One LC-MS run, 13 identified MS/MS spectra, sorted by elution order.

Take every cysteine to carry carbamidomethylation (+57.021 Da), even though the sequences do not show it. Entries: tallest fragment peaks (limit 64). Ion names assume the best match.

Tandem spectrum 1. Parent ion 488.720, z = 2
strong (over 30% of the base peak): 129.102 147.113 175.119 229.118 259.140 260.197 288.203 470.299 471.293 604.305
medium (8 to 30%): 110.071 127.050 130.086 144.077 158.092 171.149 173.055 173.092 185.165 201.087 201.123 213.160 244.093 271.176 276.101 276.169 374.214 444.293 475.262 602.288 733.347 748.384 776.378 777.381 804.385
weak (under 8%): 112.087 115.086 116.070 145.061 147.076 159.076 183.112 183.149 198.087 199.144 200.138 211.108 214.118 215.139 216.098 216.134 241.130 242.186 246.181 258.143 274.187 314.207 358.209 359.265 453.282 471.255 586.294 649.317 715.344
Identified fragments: y1 +R at 175.119, y3 +AQ at 374.214, y4 +T at 475.262, y5 +E at 604.305, y6 +E at 733.347, y7 +A at 804.385, b2 +GD at 173.055, b3 +A at 244.093, y1-NH3 at 158.092, y5-H2O at 586.294, a2 at 145.061, a3 at 216.098, immonium R-NH3 at 112.087
Putative peptide: GDAEETAQR
Confidence: 0.99
PTMs: none; Chemical formula: C37H61N13O18; Calculated mass: 975.4258 Da

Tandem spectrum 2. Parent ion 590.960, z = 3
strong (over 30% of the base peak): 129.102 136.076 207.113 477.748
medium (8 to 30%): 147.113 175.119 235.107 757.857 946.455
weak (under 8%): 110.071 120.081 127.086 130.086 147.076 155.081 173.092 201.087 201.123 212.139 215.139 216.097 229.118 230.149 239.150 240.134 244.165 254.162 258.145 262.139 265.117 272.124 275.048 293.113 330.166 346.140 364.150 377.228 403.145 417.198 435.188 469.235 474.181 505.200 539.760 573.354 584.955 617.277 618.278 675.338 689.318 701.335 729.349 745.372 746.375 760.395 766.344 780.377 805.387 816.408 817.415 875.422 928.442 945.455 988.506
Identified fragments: y1 +K at 147.113, y6 at 760.395, y7 +D at 875.422, y8 +L at 988.506, y12^2 at 729.349, y13^2 +G at 757.857, y1-H2O at 129.102, y1-NH3 at 130.086, y2-H2O at 258.145, b2-H2O at 239.150, b2-NH3 at 240.134, b2-H2O^2 at 120.081, b7-NH3 at 766.344, p-H2O^3 at 584.955
Putative peptide: QKGPEENLDQAREEK
Confidence: 0.90
PTMs: none; Chemical formula: C72H119N23O29; Calculated mass: 1769.8544 Da

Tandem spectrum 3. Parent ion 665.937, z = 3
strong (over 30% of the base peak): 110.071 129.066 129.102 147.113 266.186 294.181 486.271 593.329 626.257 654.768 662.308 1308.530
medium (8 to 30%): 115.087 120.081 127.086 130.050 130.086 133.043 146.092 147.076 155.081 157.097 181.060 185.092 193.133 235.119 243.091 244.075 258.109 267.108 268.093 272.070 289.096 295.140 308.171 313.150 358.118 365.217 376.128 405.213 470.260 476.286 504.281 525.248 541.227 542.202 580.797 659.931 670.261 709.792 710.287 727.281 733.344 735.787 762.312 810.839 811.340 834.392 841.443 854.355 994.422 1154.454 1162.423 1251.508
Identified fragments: y1 +K at 147.113, y2 +F at 294.181, y3 +A at 365.217, y4 +C at 525.248, y5 +H at 662.308, y6 +A at 733.344, y7 +T at 834.392, y8 +C at 994.422, y9 +C at 1154.454, y10 +P at 1251.508, y10^2 at 626.257, y11 +G at 1308.530, y11^2 at 654.768, y13^2 +SQ at 762.312, y14^2 +P at 810.839, y15^2 +S at 854.355, b2 +QC at 289.096, b3 +S at 376.128, y1-H2O at 129.102, y1-NH3 at 130.086, y12-H2O^2 at 709.792, y12-NH3^2 at 710.287, b2-NH3 at 272.070, b3-H2O at 358.118, b5-H2O at 542.202, b6-H2O at 670.261, b7-H2O at 727.281, p-H2O^3 at 659.931, int GP-CO at 127.086, int GP at 155.081, int SP-CO at 157.097, int SP at 185.092, int PSQ-H2O at 295.140, int PSQ at 313.150, immonium H at 110.071, immonium F at 120.081, immonium C(cam) at 133.043, y14^2 isotope at 811.340
Putative peptide: QCSPSQGPCCTAHCAFK
Confidence: 0.99
PTMs: only the fixed ones; Chemical formula: C79H122N26O27S4; Calculated mass: 1994.7856 Da

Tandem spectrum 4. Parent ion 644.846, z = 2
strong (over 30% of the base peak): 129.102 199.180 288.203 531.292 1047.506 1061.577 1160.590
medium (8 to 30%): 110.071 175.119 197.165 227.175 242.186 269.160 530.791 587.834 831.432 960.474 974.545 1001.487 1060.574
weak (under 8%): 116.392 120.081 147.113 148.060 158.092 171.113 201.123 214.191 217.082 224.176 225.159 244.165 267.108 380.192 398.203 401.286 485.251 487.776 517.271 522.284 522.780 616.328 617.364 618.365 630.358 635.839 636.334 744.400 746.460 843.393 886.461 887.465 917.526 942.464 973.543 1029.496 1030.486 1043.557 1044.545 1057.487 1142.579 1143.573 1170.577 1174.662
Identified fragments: y1 +R at 175.119, y2 +L at 288.203, y4 +ND at 517.271, y5 +L at 630.358, y6 +N at 744.400, y7 +S at 831.432, y8 +E at 960.474, y9 +S at 1047.506, y10 +L at 1160.590, b2 +KL at 242.186, b8 at 886.461, b9 +D at 1001.487, y1-NH3 at 158.092, y8-H2O at 942.464, y9-H2O at 1029.496, y9-NH3 at 1030.486, y10-H2O at 1142.579, y10-NH3 at 1143.573, b2-H2O at 224.176, b2-NH3 at 225.159, a2 at 214.191, p-H2O^2 at 635.839, p-NH3^2 at 636.334, int LS at 201.123, int SE at 217.082, b8 isotope at 887.465
Putative peptide: KLSESNLNDLR
Confidence: 0.99
PTMs: none; Chemical formula: C53H93N17O20; Calculated mass: 1287.6783 Da
Probably co-isolated: IISGGNKTDILR (2+), giving b2 at 227.175, y3 at 401.286, y5 at 617.364, y9 at 973.543, y10 at 1060.574

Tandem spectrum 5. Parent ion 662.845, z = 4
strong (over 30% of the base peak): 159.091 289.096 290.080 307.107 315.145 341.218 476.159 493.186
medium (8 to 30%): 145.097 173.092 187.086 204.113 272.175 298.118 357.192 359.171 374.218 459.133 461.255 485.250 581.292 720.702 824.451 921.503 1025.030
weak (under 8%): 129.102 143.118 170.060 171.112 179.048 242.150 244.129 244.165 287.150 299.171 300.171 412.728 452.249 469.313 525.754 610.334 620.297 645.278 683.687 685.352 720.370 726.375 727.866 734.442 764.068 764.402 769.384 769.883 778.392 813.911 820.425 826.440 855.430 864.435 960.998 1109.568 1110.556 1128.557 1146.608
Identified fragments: y2 +PK at 244.165, y3 +P at 341.218, y3^2 at 171.112, y4 +K at 469.313, y7 +PEE at 824.451, y7^2 at 412.728, y8 +P at 921.503, y8^2 at 461.255, y18^2 at 960.998, y20^2 +GA at 1025.030, y20^3 at 683.687, y21^3 +Q at 726.375, y22^3 +L at 764.068, b2 +TA at 173.092, b3 +W at 359.171, b16^2 at 813.911, b17^2 +T at 864.435, y1-H2O at 129.102, y8-H2O^2 at 452.249, b17-H2O^2 at 855.430, a2 at 145.097, int LQG at 299.171, int WLQG at 485.250, int PPEEK at 581.292, immonium W at 159.091, y22^3 isotope at 764.402
Putative peptide: TAWLQGAGPHRPAPGETPPEEKPPK
Confidence: 0.90
PTMs: none; Chemical formula: C119H182N34O35; Calculated mass: 2647.3507 Da

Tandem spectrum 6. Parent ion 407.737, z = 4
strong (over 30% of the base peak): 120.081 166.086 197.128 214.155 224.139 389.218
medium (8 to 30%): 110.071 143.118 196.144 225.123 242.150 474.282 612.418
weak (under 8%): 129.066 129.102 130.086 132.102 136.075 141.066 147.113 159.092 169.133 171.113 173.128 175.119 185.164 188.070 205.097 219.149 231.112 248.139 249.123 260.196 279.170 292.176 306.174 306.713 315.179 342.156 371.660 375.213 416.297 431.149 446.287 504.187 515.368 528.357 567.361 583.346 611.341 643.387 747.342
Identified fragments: y1 +R at 175.119, y3 +LK at 416.297, y4 +V at 515.368, y5 +P at 612.418, y5^2 at 306.713, b2 +AV at 171.113, a2 at 143.118, immonium F at 120.081
Putative peptide: AVFKGGQDNVPVLKR
Confidence: 0.90
PTMs: none; Chemical formula: C73H122N22O20; Calculated mass: 1626.9206 Da

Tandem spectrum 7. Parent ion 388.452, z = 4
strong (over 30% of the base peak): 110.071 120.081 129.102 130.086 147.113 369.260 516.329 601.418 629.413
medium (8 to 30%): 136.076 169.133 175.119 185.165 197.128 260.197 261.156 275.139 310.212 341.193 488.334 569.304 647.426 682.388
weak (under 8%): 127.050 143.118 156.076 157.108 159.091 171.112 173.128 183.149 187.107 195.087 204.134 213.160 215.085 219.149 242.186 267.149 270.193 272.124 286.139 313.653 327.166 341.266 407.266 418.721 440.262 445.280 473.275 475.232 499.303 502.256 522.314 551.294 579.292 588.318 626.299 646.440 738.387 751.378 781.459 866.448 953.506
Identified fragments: y1 +R at 175.119, y4 +PLH at 522.314, y6 +ES at 738.387, y7 +Q at 866.448, y8^2 +H at 502.256, y10^2 +PG at 579.292, y1-H2O at 157.108, a2 at 219.149, immonium H at 110.071, immonium F at 120.081
Putative peptide: VFFPGHQESPLHR
Confidence: 0.99
PTMs: none; Chemical formula: C72H103N21O18; Calculated mass: 1549.7790 Da
Probably co-isolated: VLGDVIEVHGK (3+), giving y1 at 147.113, y2 at 204.134, b2 at 213.160, y3 at 341.193, y4 at 440.262, y5 at 569.304, y6 at 682.388, y7 at 781.459, y9 at 953.506

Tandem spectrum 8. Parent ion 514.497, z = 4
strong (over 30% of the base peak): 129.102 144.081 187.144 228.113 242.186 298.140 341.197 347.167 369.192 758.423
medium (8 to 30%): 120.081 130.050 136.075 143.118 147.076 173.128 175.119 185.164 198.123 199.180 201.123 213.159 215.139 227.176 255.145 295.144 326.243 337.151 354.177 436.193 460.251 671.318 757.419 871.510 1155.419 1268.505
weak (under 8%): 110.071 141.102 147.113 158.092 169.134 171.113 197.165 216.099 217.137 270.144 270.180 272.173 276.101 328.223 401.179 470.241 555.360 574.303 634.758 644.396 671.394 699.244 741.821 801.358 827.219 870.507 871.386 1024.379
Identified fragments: y1 +R at 175.119, y3 +GD at 347.167, y4 +L at 460.251, b2 +TI at 215.139, b3 +I at 328.223, b13^2 at 741.821, y1-NH3 at 158.092, a2 at 187.144, immonium H at 110.071
Putative peptide: TIIMSTHHMDEADILGDR
Confidence: 0.90
PTMs: none; Chemical formula: C85H139N25O30S2; Calculated mass: 2053.9561 Da

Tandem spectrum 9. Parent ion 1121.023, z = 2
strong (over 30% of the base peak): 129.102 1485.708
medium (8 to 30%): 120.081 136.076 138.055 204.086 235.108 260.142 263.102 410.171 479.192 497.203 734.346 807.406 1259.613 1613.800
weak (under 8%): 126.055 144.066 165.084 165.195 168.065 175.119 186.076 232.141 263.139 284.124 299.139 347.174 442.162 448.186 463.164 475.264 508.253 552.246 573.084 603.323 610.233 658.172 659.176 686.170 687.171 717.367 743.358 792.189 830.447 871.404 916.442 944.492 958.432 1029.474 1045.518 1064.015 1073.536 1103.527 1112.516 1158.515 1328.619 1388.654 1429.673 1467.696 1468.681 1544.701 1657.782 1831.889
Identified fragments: y1 +R at 175.119, y4 +SNV at 475.264, y5 +Q at 603.323, y6 +N at 717.367, y7 +L at 830.447, y8 +N at 944.492, y9 +E at 1073.536, y10 +W at 1259.613, y11 +E at 1388.654, y12 +P at 1485.708, y12^2 at 743.358, y13 +K at 1613.800, y13^2 at 807.406, y15 +SM at 1831.889, y15^2 at 916.442, b2 +DF at 263.102, b3 +F at 410.171, b4 +S at 497.203, y12-H2O at 1467.696, y12-NH3 at 1468.681, y12-H2O^2 at 734.346, b4-H2O at 479.192, b5-H2O at 610.233, a2 at 235.108, p-NH3^2 at 1112.516, int MK at 260.142, int SMK at 347.174, immonium F at 120.081
Putative peptide: DFFSMKPEWENLNQSNVR
Confidence: 0.99
PTMs: none; Chemical formula: C99H145N27O31S; Calculated mass: 2240.0321 Da

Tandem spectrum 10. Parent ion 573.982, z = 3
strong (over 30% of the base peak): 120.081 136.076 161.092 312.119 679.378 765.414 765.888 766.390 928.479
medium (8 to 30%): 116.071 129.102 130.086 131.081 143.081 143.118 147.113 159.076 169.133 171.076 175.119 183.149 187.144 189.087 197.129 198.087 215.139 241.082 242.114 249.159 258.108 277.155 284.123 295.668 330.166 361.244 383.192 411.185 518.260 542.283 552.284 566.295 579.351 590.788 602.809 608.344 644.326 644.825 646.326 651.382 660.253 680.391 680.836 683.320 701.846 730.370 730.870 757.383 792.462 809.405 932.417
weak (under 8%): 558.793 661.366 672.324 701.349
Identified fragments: y1 +K at 147.113, y3 +LT at 361.244, y5 +AF at 579.351, y7 +GE at 765.414, y8 +Y at 928.479, b6 at 608.344, b7 +A at 679.378, b8 +L at 792.462, y1-H2O at 129.102, y1-NH3 at 130.086, y2-NH3^2 at 116.071, b7-H2O at 661.366, a2 at 183.149, a7 at 651.382, int GEA at 258.108, int PPATQA at 566.295, immonium F at 120.081, immonium Y at 136.076
Putative peptide: LPPATQALYGEAFLTK
Confidence: 0.90
PTMs: none; Chemical formula: C81H126N18O23; Calculated mass: 1718.9243 Da

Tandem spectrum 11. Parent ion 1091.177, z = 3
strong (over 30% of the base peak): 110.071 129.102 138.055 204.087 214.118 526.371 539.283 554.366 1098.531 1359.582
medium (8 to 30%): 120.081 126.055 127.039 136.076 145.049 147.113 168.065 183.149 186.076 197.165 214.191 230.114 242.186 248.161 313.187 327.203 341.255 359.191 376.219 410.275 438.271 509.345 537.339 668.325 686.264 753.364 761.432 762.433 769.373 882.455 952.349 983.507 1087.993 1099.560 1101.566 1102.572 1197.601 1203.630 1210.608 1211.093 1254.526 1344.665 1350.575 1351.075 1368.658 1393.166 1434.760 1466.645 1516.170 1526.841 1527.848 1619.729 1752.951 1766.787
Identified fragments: y1 +K at 147.113, y2 +T at 248.161, y3 +Q at 376.219, y4 +Y at 539.283, y5 +E at 668.325, y6 +T at 769.373, y7 +L at 882.455, y8 +T at 983.507, y9 +D at 1098.531, y10 +V at 1197.601, y11 +F at 1344.665, y13 +CD at 1619.729, y14 +F at 1766.787, y22^2 at 1359.582, b2 +KI at 242.186, b3 +V at 341.255, b5 +NV at 554.366, b12 at 1368.658, b13^2 +H at 753.364, y1-H2O at 129.102, y3-NH3 at 359.191, y22-H2O^2 at 1350.575, y22-NH3^2 at 1351.075, b4-NH3 at 438.271, b5-NH3 at 537.339, a2 at 214.191, a5 at 526.371, int VN at 214.118, int QT at 230.114, int VNV at 313.187, int IVN at 327.203, int PNTEED at 686.264, immonium H at 110.071, immonium F at 120.081, immonium Y at 136.076
Putative peptide: KIVNVPNTEEDEHFCDFVDTLTEYQTK
Confidence: 0.99
PTMs: only the fixed ones; Chemical formula: C143H215N35O51S; Calculated mass: 3270.5027 Da

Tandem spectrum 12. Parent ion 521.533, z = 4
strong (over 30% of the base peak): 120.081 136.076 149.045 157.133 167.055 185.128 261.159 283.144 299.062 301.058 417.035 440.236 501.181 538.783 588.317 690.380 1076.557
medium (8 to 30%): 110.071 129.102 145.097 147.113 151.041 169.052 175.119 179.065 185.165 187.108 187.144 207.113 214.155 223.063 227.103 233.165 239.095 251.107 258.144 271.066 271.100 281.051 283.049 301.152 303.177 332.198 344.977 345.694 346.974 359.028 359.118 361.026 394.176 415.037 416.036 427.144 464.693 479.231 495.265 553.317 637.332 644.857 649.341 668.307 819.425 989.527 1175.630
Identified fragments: y1 +R at 175.119, y2 +Q at 303.177, y3 +H at 440.236, y4 +L at 553.317, y5 +H at 690.380, y5^2 at 345.694, y6 +E at 819.425, y8 +GL at 989.527, y9 +S at 1076.557, y9^2 at 538.783, y10 +V at 1175.630, y10^2 at 588.317, y11^2 +I at 644.857, b2 +AI at 185.128, b3 +F at 332.198, b4 +Y at 495.265, b6-H2O at 649.341, a2 at 157.133, int VS at 187.108, int IF-CO at 233.165, int SGL at 258.144, int IF at 261.159, int TAQ at 301.152, immonium H at 110.071, immonium F at 120.081, immonium Y at 136.076
Putative peptide: AIFYTAQIVSGLEHLHQR
Confidence: 0.99
PTMs: none; Chemical formula: C95H147N27O26; Calculated mass: 2082.1011 Da

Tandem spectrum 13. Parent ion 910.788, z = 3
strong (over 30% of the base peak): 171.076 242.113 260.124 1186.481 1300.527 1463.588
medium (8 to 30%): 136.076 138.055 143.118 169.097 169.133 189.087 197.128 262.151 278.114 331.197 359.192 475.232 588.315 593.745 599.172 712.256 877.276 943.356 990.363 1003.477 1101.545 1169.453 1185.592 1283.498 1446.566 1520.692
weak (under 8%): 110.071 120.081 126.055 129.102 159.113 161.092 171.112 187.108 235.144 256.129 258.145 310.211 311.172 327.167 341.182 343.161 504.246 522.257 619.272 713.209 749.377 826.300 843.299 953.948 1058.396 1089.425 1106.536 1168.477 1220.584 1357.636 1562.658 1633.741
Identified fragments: y2 +SR at 262.151, y7 at 749.377, y10 +EEV at 1106.536, y11 +N at 1220.584, y12 +H at 1357.636, y13 +Y at 1520.692, y16^2 +SWL at 953.948, y17^2 +V at 1003.477, y19^2 +PV at 1101.545, y21^2 +PA at 1185.592, b2 +VS at 187.108, b2-H2O at 169.097, b3-H2O at 256.129, b4-H2O at 343.161, a2 at 159.113, immonium H at 110.071, immonium Y at 136.076
Putative peptide: VSSSPAPVVSWLYHNEEVTAISDSR
Confidence: 0.90
PTMs: none; Chemical formula: C120H184N32O41; Calculated mass: 2729.3297 Da

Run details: Organism(s): Bos taurus. Experimental condition: material: rod outer segment membranes. The proteins were cleaved with trypsin. Fragment spectra were generated by HCD and measured on Orbitrap Exploris 480.